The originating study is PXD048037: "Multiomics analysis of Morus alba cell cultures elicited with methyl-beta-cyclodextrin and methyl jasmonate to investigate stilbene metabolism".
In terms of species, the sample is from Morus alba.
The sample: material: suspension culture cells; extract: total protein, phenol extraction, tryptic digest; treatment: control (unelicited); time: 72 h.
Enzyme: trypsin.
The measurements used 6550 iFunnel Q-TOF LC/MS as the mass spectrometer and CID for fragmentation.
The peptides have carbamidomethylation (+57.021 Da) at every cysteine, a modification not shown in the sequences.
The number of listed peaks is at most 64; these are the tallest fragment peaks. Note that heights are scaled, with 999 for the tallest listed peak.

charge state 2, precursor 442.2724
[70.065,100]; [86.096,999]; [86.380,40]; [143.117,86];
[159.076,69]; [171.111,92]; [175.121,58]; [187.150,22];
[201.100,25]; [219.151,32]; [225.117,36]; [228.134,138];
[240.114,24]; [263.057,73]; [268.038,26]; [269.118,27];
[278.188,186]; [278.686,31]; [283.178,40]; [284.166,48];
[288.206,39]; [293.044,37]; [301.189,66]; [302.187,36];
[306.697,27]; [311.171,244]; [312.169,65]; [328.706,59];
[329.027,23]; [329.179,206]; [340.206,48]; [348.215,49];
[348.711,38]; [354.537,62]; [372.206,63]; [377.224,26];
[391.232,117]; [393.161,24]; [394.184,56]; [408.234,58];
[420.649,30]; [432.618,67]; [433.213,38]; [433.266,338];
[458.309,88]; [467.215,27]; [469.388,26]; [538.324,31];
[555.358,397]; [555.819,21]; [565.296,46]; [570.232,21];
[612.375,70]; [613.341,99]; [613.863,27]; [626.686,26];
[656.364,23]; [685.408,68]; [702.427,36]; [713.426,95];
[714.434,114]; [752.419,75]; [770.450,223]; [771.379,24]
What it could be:
#1 IGGTPAVIR | 99%
Mods: none; Chemical formula: C39H70N12O11; Calculated monoisotopic mass: 882.5287 Da; Cleavages seen: 7 of 8; Protein match: dihydroxy-acid dehydratase (L484_017928, W9R9B5); Location: 369-377; Stretches of unproven order: A6-V7
Peak assignments: 70.065 is immonium P, 86.096 is immonium L/I, 143.117 is a2+, 159.076 is internal GT, 171.111 is b2+, 175.121 is y1+, 228.134 is b3+, 278.188 is y5++, 288.206 is y2+, 311.171 is b4-H2O+, 328.706 is y6++, 329.179 is b4+, 348.215 is y7-H2O++, 348.711 is y7-NH3++, 377.224 is y8-NH3++, 433.266 is parent-H2O++, 458.309 is y4+, 555.358 is y5+, 713.426 is y7+, 770.450 is y8+